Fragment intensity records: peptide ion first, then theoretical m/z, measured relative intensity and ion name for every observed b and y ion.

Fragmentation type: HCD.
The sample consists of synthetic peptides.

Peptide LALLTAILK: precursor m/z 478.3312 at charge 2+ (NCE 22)
[147.113,30] [y1]
[185.128,696] [b2]
[260.197,29] [y2]
[298.213,232] [b3]
[329.729,3] [y6^2]
[373.281,19] [y3]
[386.271,245] [y7^2]
[411.297,57] [b4]
[421.789,17] [y8^2]
[444.318,52] [y4]
[512.344,25] [b5]
[545.366,354] [y5]
[583.381,15] [b6]
[658.450,455] [y6]
[696.465,18] [b7]
[771.534,1000] [y7]
[809.549,8] [b8]
[842.571,263] [y8]

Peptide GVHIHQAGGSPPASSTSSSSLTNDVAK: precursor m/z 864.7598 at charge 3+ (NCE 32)
[147.113,170] [y1]
[157.097,37] [b2]
[218.150,262] [y2]
[294.156,278] [b3]
[317.218,110] [y3]
[336.682,31] [b6^2]
[372.201,73] [b7^2]
[407.240,167] [b4]
[429.222,106] [b9^2]
[432.245,130] [y4]
[472.738,296] [b10^2]
[521.265,317] [b11^2]
[544.299,250] [b5]
[546.288,122] [y5]
[569.791,219] [b12^2]
[605.302,223] [y12^2]
[605.310,223] [b13^2]
[647.336,368] [y6]
[648.818,182] [y13^2]
[648.826,182] [b14^2]
[672.358,263] [b6]
[692.334,65] [y14^2]
[692.342,65] [b15^2]
[742.866,43] [b16^2]
[743.395,298] [b7]
[760.420,186] [y7]
[776.378,76] [y16^2]
[786.382,43] [b17^2]
[800.416,99] [b8]
[824.905,789] [y17^2]
[847.452,322] [y8]
[857.438,185] [b9]
[934.484,360] [y9]
[944.470,1000] [b10]
[1021.516,403] [y10]
[1041.522,51] [b11]
[1108.548,428] [y11]
[1209.596,283] [y12]
[1209.612,283] [b13]
[1296.628,270] [y13]
[1296.644,270] [b14]
[1383.660,229] [y14]
[1383.676,229] [b15]
[1454.697,64] [y15]
[1551.750,133] [y16]

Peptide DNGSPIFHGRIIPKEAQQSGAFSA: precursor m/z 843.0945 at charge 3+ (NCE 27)
[177.087,912] [y2]
[230.077,471] [b2]
[287.099,410] [b3]
[324.155,315] [y3]
[374.131,420] [b4]
[395.193,44] [y4]
[539.246,62] [y6]
[541.262,95] [b10^2]
[597.804,239] [b11^2]
[654.346,489] [b12^2]
[830.444,83] [y16^2]
[868.395,91] [b8]
[898.974,139] [y17^2]
[930.989,131] [b17^2]
[972.508,190] [y18^2]
[995.019,189] [b18^2]
[1038.535,125] [b19^2]
[1067.045,143] [b20^2]
[1077.576,1000] [y20^2]
[1102.564,899] [b21^2]
[1149.603,216] [y22^2]
[1176.098,423] [b22^2]
[1220.591,86] [y12]
[1307.686,202] [b12]

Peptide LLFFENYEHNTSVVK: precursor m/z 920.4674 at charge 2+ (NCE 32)
[147.113,352] [y1]
[227.175,1000] [b2]
[246.181,381] [y2]
[345.250,71] [y3]
[374.244,305] [b3]
[432.282,93] [y4]
[457.241,9] [y8^2]
[521.312,25] [b4]
[533.329,99] [y5]
[538.772,17] [y9^2]
[595.794,83] [y10^2]
[647.372,221] [y6]
[654.306,10] [b10^2]
[660.315,77] [y11^2]
[704.830,16] [b11^2]
[733.849,178] [y12^2]
[764.398,21] [b6]
[784.431,329] [y7]
[807.383,270] [y13^2]
[863.925,81] [y14^2]
[913.474,231] [y8]
[1076.537,167] [y9]
[1190.580,286] [y10]
[1193.563,44] [b9]
[1307.605,34] [b10]
[1319.623,235] [y11]
[1408.653,28] [b11]
[1466.691,194] [y12]
[1495.685,35] [b12]
[1594.754,34] [b13]
[1613.759,127] [y13]
[1693.822,22] [b14]

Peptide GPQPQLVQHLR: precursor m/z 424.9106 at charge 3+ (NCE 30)
[155.081,428] [b2]
[175.119,262] [y1]
[213.135,46] [y3^2]
[277.164,12] [y4^2]
[283.140,149] [b3]
[288.203,173] [y2]
[326.698,47] [y5^2]
[383.240,57] [y6^2]
[425.262,477] [y3]
[447.269,73] [y7^2]
[495.796,915] [y8^2]
[508.251,62] [b5]
[553.320,818] [y4]
[621.336,82] [b6]
[652.389,700] [y5]
[765.473,1000] [y6]
[893.532,399] [y7]

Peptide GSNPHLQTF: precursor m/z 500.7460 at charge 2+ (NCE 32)
[145.061,85] [b2]
[166.086,1000] [y1]
[267.134,302] [y2]
[606.299,96] [b6]
[645.336,68] [y5]
[734.358,133] [b7]
[742.388,148] [y6]
[835.406,76] [b8]

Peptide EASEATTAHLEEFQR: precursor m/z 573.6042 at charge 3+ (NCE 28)
[175.119,50] [y1]
[201.087,98] [b2]
[288.119,112] [b3]
[303.178,18] [y2]
[411.211,35] [y6^2]
[450.246,64] [y3]
[479.741,168] [y7^2]
[515.259,138] [y8^2]
[565.783,356] [y9^2]
[579.289,79] [y4]
[616.307,714] [y10^2]
[651.826,1000] [y11^2]
[708.331,172] [y5]
[716.347,246] [y12^2]
[759.863,577] [y13^2]
[795.381,64] [y14^2]
[821.415,126] [y6]
[958.474,72] [y7]

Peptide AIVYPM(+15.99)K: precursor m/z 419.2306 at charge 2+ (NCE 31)
[147.113,52] [y1]
[185.128,270] [b2]
[284.197,36] [b3]
[294.148,56] [y2]
[391.201,1000] [y3]
[554.264,218] [y4]
[653.333,231] [y5]
[766.417,7] [y6]

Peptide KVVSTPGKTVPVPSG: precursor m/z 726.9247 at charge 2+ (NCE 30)
[163.071,23] [y2]
[228.171,54] [b2]
[260.124,1000] [y3]
[327.239,69] [b3]
[359.193,18] [y4]
[414.271,23] [b4]
[449.771,8] [b9^2]
[456.245,97] [y5]
[469.769,5] [y10^2]
[499.306,7] [b10^2]
[515.319,107] [b5]
[547.832,45] [b11^2]
[555.314,11] [y6]
[597.366,47] [b12^2]
[645.893,19] [b13^2]
[669.393,7] [b7]
[689.409,11] [b14^2]
[784.456,6] [y8]
[797.488,24] [b8]
[841.478,7] [y9]
[898.536,18] [b9]
[938.531,191] [y10]
[997.604,153] [b10]
[1039.578,32] [y11]
[1094.657,23] [b11]
[1126.610,76] [y12]
[1193.725,302] [b12]
[1225.679,87] [y13]
[1324.747,15] [y14]

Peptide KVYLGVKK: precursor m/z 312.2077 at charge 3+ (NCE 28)
[147.113,269] [y1]
[228.171,129] [b2]
[275.208,420] [y2]
[391.234,348] [b3]
[403.760,160] [y7^2]
[431.298,1000] [y4]
[544.382,634] [y5]
[707.445,421] [y6]

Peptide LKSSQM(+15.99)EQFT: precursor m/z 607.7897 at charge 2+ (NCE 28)
[120.066,459] [y1]
[242.186,454] [b2]
[267.134,844] [y2]
[329.218,70] [b3]
[346.176,28] [b6^2]
[395.193,42] [y3]
[410.697,177] [b7^2]
[416.250,50] [b4]
[474.726,376] [b8^2]
[524.235,34] [y4]
[544.309,139] [b5]
[548.261,181] [b9^2]
[671.271,42] [y5]
[691.344,150] [b6]
[820.387,322] [b7]
[948.445,1000] [b8]
[973.393,31] [y8]
[1095.514,155] [b9]
[1101.488,30] [y9]

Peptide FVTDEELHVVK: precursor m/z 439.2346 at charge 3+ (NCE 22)
[147.113,59] [y1]
[173.128,8] [y3^2]
[241.658,8] [y4^2]
[246.181,41] [y2]
[247.144,253] [b2]
[298.200,19] [y5^2]
[345.250,30] [y3]
[348.192,11] [b3]
[362.721,4] [y6^2]
[427.243,57] [y7^2]
[463.219,4] [b4]
[482.309,44] [y4]
[484.756,80] [y8^2]
[486.227,3] [b8^2]
[535.280,1000] [y9^2]
[584.814,99] [y10^2]
[592.261,2] [b5]
[595.393,27] [y5]
[721.304,2] [b6]
[724.435,26] [y6]
[834.388,1] [b7]
[853.478,46] [y7]
[968.505,20] [y8]
[1069.552,3] [y9]

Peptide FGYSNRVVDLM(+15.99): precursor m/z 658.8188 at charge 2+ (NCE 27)
[166.053,1000] [y1]
[205.097,103] [b2]
[279.137,358] [y2]
[368.160,57] [b3]
[394.164,248] [y3]
[412.706,22] [b7^2]
[455.193,14] [b4]
[462.240,14] [b8^2]
[493.233,82] [y4]
[519.754,189] [b9^2]
[556.774,58] [y9^2]
[576.296,49] [b10^2]
[585.285,21] [y10^2]
[592.301,31] [y5]
[725.337,106] [b6]
[748.402,49] [y6]
[824.405,166] [b7]
[862.445,133] [y7]
[923.473,620] [b8]
[949.477,374] [y8]
[1038.500,687] [b9]
[1112.541,121] [y9]
[1151.584,523] [b10]
[1169.562,170] [y10]